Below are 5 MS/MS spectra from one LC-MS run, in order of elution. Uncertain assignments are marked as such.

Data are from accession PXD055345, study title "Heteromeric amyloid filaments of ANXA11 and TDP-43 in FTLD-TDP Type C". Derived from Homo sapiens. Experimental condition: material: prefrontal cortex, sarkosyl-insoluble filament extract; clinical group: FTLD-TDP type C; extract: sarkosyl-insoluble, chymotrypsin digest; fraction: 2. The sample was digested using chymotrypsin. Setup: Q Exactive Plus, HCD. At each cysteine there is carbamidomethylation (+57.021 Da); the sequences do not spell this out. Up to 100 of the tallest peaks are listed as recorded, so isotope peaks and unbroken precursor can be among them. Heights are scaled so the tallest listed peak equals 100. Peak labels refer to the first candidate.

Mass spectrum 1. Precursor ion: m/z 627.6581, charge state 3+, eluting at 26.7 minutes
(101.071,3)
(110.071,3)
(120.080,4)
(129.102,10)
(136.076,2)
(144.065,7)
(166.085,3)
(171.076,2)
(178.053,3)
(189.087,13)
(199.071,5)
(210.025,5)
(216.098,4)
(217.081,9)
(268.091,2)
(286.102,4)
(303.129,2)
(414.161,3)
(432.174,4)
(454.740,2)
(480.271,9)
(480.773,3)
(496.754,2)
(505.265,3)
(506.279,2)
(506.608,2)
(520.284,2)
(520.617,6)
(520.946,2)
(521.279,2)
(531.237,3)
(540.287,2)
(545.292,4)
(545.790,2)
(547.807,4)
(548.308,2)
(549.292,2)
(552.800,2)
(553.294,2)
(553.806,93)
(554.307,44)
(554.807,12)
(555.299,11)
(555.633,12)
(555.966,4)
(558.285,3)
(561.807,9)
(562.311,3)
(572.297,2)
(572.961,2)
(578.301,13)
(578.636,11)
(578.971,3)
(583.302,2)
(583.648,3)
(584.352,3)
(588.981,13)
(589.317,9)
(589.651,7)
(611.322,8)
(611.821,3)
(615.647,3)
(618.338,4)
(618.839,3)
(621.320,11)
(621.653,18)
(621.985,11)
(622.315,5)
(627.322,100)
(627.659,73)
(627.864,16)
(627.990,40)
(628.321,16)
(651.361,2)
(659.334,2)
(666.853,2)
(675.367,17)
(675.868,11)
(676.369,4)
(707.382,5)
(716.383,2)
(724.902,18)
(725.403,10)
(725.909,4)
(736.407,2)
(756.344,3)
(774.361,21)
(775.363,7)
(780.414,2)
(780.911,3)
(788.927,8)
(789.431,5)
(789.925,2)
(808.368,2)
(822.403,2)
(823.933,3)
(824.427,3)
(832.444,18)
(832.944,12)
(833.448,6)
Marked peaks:
- imm. Q, 101.071
- imm. F, 120.080
- y1, 166.085
- a2, 189.087
- b2-H2O, 199.071
- int. SQ, 216.098
- b2, 217.081
- b3-H2O, 286.102
- b4-H2O, 414.161
- b4, 432.174
- b5, 531.237
- y9-NH3²⁺, 545.292
- y9-NH3²⁺ iso1, 545.790
- y9²⁺, 553.806
- y9²⁺ iso1, 554.307
- y9²⁺ iso2, 554.807
- y14³⁺, 555.299
- y14³⁺ iso1, 555.633
- y14³⁺ iso2, 555.966
- y15³⁺, 588.981
- y15³⁺ iso1, 589.317
- y15³⁺ iso2, 589.651
- y10²⁺, 611.322
- y10²⁺ iso1, 611.821
- p-H2O³⁺, 621.320
- p-NH3³⁺, 621.653
- p-NH3³⁺ iso1, 621.985
- p-NH3³⁺ iso2, 622.315
- p³⁺, 627.322
- p³⁺ iso1, 627.659
- p³⁺ iso2, 627.990
- p³⁺ iso3, 628.321
- b6, 659.334
- y11-NH3²⁺, 666.853
- y11²⁺, 675.367
- y11²⁺ iso1, 675.868
- y11²⁺ iso2, 676.369
- y6, 707.382
- y12-NH3²⁺, 716.383
- y12²⁺, 724.902
- y12²⁺ iso1, 725.403
- y12²⁺ iso2, 725.909
- b7-H2O, 756.344
- b7, 774.361
- b7 iso1, 775.363
- y13-NH3²⁺, 780.414
- y13-NH3²⁺ iso1, 780.911
- y13²⁺, 788.927
- y13²⁺ iso1, 789.431
- y13²⁺ iso2, 789.925
- y7, 822.403
- y14-NH3²⁺, 823.933
- y14-NH3²⁺ iso1, 824.427
- y14²⁺, 832.444
- y14²⁺ iso1, 832.944
- y14²⁺ iso2, 833.448
Match: DTSQVKDKRDTINGRF selected as M+1 - 0.99
Species: Homo sapiens
Order taken from the database: K8-R9, T11-R15

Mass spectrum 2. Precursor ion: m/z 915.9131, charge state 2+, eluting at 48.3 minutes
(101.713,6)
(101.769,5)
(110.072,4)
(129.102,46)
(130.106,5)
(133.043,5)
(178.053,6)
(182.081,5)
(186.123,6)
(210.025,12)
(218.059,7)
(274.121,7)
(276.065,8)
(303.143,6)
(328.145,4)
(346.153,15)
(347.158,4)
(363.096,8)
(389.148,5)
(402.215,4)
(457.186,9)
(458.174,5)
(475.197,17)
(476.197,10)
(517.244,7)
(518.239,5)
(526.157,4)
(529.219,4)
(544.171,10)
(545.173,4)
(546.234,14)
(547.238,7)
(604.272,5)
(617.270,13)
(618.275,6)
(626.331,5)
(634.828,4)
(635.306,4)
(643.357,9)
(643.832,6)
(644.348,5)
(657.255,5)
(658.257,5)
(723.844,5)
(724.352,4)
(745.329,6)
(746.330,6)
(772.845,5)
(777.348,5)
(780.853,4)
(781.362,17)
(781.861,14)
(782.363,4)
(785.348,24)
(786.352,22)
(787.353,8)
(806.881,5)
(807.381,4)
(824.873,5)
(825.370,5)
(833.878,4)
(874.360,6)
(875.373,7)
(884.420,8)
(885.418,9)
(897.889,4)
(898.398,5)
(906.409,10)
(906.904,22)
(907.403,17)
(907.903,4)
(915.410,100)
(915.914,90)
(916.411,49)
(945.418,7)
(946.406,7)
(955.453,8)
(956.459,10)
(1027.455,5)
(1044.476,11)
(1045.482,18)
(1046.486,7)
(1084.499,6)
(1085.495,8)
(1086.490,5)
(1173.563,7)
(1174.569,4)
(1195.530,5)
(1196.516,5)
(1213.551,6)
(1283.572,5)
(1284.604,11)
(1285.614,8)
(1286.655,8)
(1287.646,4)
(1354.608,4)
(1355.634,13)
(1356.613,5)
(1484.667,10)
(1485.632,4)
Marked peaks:
- a1, 133.043
- y1, 182.081
- b2, 218.059
- b3-H2O, 328.145
- b3, 346.153
- b3 iso1, 347.158
- int. CDS, 363.096
- int. LCD, 389.148
- int. KLC, 402.215
- b4-H2O, 457.186
- b4-NH3, 458.174
- b4, 475.197
- b4 iso1, 476.197
- int. KLCD, 517.244
- a5, 518.239
- y4-H2O, 526.157
- y4, 544.171
- y4 iso1, 545.173
- b5, 546.234
- b5 iso1, 547.238
- b6, 617.270
- b6 iso1, 618.275
- b12-NH3²⁺, 634.828
- y5, 657.255
- y5 iso1, 658.257
- b7, 745.329
- b7 iso1, 746.330
- b14²⁺, 780.853
- b14²⁺ iso1, 781.362
- b14²⁺ iso2, 781.861
- b14²⁺ iso3, 782.363
- y6, 785.348
- y6 iso1, 786.352
- y6 iso2, 787.353
- b8, 874.360
- y7, 884.420
- y7 iso1, 885.418
- p-NH3²⁺, 906.409
- p-NH3²⁺ iso1, 906.904
- p-NH3²⁺ iso2, 907.403
- p-NH3²⁺ iso3, 907.903
- b9, 945.418
- y8, 955.453
- y8 iso1, 956.459
- b10-NH3, 1027.455
- b10, 1044.476
- b10 iso1, 1045.482
- b10 iso2, 1046.486
- y9, 1084.499
- y9 iso1, 1085.495
- y9 iso2, 1086.490
- y10-NH3, 1195.530
- y11, 1283.572
- y12, 1354.608
Match: CGKEAAQEAVKLCDSY selected as M+2 - 0.70 or CGKEAAQ[+0.9840]EAVKLCDSY selected as M+1 - 0.30
Species: Homo sapiens

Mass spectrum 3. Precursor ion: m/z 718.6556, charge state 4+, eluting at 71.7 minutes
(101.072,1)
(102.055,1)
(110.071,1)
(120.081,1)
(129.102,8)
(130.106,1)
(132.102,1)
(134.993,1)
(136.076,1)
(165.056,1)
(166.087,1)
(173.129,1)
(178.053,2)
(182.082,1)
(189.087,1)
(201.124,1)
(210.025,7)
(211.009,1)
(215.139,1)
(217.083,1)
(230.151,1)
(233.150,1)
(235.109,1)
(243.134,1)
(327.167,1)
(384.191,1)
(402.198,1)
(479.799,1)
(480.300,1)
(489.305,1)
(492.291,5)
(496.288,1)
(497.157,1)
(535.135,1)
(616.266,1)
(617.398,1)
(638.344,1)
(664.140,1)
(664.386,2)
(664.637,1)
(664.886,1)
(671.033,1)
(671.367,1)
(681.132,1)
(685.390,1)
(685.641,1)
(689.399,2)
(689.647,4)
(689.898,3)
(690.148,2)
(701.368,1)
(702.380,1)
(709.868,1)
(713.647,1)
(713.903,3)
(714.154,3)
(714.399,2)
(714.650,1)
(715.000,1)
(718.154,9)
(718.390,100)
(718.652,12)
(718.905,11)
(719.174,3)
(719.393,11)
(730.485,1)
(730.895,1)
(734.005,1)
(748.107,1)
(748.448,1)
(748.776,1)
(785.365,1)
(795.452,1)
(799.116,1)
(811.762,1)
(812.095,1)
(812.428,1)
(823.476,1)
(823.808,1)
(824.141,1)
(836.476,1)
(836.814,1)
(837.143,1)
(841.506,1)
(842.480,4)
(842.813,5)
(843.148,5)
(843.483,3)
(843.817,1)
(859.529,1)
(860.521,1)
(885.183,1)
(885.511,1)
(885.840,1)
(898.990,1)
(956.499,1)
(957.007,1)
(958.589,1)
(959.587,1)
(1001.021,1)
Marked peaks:
- imm. E, 102.055
- y1, 132.102
- a2, 189.087
- y2-H2O, 215.139
- b2, 217.083
- y2, 233.150
- b3-H2O, 327.167
- b4-H2O, 384.191
- b4, 402.198
- y9²⁺, 479.799
- y9²⁺ iso1, 480.300
- y5, 489.305
- int. PEIR, 496.288
- y6, 617.398
- y26⁴⁺, 664.140
- y26⁴⁺ iso1, 664.386
- y26⁴⁺ iso2, 664.637
- y26⁴⁺ iso3, 664.886
- b20³⁺, 671.033
- b20³⁺ iso1, 671.367
- y27⁴⁺, 689.399
- y27⁴⁺ iso1, 689.647
- y27⁴⁺ iso2, 689.898
- y27⁴⁺ iso3, 690.148
- y14²⁺, 702.380
- p-H2O⁴⁺, 713.647
- p-NH3⁴⁺, 713.903
- p-NH3⁴⁺ iso1, 714.154
- p-NH3⁴⁺ iso2, 714.399
- p-NH3⁴⁺ iso3, 714.650
- p⁴⁺, 718.154
- y7, 730.485
- y15²⁺, 730.895
- y22³⁺, 748.107
- y22³⁺ iso1, 748.448
- y22³⁺ iso2, 748.776
- y24³⁺, 823.476
- y24³⁺ iso1, 823.808
- y24³⁺ iso2, 824.141
- y8-H2O, 841.506
- y25³⁺, 842.480
- y25³⁺ iso1, 842.813
- y25³⁺ iso2, 843.148
- y25³⁺ iso3, 843.483
- y8, 859.529
- y26³⁺, 885.183
- y26³⁺ iso1, 885.511
- y26³⁺ iso2, 885.840
- b19²⁺, 956.499
- b19²⁺ iso1, 957.007
- y9, 958.589
- y9 iso1, 959.587
Match: DTKGPEIRTGLIKGSGTAEVELKKGATL selected as M+2 - 0.99
Species: Homo sapiens
Order taken from the database: P5-E6, I7-K13, S15-E19, K24-A26

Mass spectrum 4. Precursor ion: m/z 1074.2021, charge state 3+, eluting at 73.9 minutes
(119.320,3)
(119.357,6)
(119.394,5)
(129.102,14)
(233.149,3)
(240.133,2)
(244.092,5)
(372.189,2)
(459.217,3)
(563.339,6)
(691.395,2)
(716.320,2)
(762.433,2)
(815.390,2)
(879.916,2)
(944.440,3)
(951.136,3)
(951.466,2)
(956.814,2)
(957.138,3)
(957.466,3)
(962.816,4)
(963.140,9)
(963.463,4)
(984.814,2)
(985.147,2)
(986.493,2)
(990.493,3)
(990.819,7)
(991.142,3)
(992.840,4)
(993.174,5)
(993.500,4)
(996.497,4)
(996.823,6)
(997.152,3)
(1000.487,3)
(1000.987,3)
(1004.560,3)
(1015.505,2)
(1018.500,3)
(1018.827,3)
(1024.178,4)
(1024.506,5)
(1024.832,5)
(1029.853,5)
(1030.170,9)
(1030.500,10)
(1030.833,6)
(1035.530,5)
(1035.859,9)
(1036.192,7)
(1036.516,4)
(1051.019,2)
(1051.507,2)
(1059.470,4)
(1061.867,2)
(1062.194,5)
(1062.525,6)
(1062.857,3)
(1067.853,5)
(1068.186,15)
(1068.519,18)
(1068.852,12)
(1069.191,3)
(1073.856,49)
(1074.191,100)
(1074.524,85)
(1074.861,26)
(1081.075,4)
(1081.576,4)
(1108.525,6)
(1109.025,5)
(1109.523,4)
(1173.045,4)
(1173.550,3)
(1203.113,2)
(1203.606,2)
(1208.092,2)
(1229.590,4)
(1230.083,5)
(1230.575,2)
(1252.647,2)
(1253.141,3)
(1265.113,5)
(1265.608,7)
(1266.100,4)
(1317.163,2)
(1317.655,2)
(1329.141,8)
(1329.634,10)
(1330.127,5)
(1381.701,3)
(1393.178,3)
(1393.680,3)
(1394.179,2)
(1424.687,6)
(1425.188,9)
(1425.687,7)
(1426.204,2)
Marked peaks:
- y2, 233.149
- b2, 244.092
- b3, 372.189
- b4, 459.217
- y5, 563.339
- y6, 691.395
- b6, 716.320
- y7, 762.433
- b7, 815.390
- b15²⁺, 879.916
- b8, 944.440
- y26³⁺, 992.840
- y26³⁺ iso1, 993.174
- y26³⁺ iso2, 993.500
- b17²⁺, 1000.487
- b17²⁺ iso1, 1000.987
- y9, 1004.560
- y27³⁺, 1035.530
- y27³⁺ iso1, 1035.859
- y27³⁺ iso2, 1036.192
- b18²⁺, 1051.019
- b9, 1059.470
- p-H2O³⁺, 1067.853
- p-NH3³⁺, 1068.186
- p-NH3³⁺ iso1, 1068.519
- p-NH3³⁺ iso2, 1068.852
- p-NH3³⁺ iso3, 1069.191
- y19²⁺, 1081.075
- y19²⁺ iso1, 1081.576
- b19²⁺, 1108.525
- b19²⁺ iso1, 1109.025
- b19²⁺ iso2, 1109.523
- b20²⁺, 1173.045
- b20²⁺ iso1, 1173.550
- y21²⁺, 1203.113
- y21²⁺ iso1, 1203.606
- b21²⁺, 1229.590
- b21²⁺ iso1, 1230.083
- b21²⁺ iso2, 1230.575
- y22²⁺, 1252.647
- y22²⁺ iso1, 1253.141
- b22²⁺, 1265.113
- b22²⁺ iso1, 1265.608
- b22²⁺ iso2, 1266.100
- y23²⁺, 1317.163
- y23²⁺ iso1, 1317.655
- b23²⁺, 1329.141
- b23²⁺ iso1, 1329.634
- b23²⁺ iso2, 1330.127
- b24²⁺, 1393.178
- b24²⁺ iso1, 1393.680
- b24²⁺ iso2, 1394.179
Match: DQKSQEVEDKTRANEQLTDELAQKTTTL selected as M+1 - 0.99
Species: Homo sapiens
Order taken from the database: K10-E15, Q16-L17, T27-L28

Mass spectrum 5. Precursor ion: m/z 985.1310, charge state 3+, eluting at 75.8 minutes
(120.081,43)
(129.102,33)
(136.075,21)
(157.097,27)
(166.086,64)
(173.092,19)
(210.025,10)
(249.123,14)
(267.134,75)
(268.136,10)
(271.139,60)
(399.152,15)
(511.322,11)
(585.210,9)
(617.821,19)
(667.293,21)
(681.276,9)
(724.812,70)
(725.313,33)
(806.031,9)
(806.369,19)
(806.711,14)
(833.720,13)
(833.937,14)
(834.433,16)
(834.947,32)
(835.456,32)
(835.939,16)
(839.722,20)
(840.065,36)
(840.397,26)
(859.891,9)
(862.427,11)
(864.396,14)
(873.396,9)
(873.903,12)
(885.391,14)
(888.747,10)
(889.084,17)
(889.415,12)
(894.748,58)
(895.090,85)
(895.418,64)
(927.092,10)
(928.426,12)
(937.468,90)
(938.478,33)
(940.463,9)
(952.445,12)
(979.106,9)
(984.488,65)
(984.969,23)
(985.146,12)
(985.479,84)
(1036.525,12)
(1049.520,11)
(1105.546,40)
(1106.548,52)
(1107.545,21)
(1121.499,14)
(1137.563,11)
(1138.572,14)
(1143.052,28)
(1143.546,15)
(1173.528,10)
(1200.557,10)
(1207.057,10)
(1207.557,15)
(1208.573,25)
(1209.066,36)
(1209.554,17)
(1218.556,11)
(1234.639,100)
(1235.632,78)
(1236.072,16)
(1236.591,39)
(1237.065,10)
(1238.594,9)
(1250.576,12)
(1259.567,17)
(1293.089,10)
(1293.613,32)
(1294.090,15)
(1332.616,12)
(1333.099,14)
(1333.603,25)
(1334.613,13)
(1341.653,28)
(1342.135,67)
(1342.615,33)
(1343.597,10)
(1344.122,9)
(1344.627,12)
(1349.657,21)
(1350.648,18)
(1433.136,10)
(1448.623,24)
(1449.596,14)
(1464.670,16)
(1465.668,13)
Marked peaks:
- imm. F, 120.081
- a2, 129.102
- imm. Y, 136.075
- b2, 157.097
- y1, 166.086
- int. AT, 173.092
- y2-H2O, 249.123
- y2, 267.134
- y2 iso1, 268.136
- b3, 271.139
- int. PDGE, 399.152
- int. PDGEGE, 585.210
- y12²⁺, 617.821
- b17²⁺, 859.891
- y16-NH3²⁺, 862.427
- y26³⁺, 894.748
- y26³⁺ iso1, 895.090
- y26³⁺ iso2, 895.418
- y9, 937.468
- y9 iso1, 938.478
- p-NH3³⁺, 979.106
- y10, 1036.525
- y20²⁺, 1049.520
- y21-NH3²⁺, 1105.546
- y11, 1137.563
- y11 iso1, 1138.572
- b24²⁺, 1207.057
- b24²⁺ iso1, 1207.557
- y12, 1234.639
- y12 iso1, 1235.632
- y25²⁺, 1293.089
- y26-H2O²⁺, 1332.616
- y26-NH3²⁺, 1333.099
- y26-NH3²⁺ iso1, 1333.603
- y26²⁺, 1341.653
- y13, 1349.657
- y14, 1464.670
- y14 iso1, 1465.668
Match: VGNPDGEGEATKGYLDDPTVPRGSTTATF selected as M+1 - 0.99
Species: Homo sapiens
Order taken from the database: V1-G2, D5-E9, A10-L15, P21-S24, T25-A27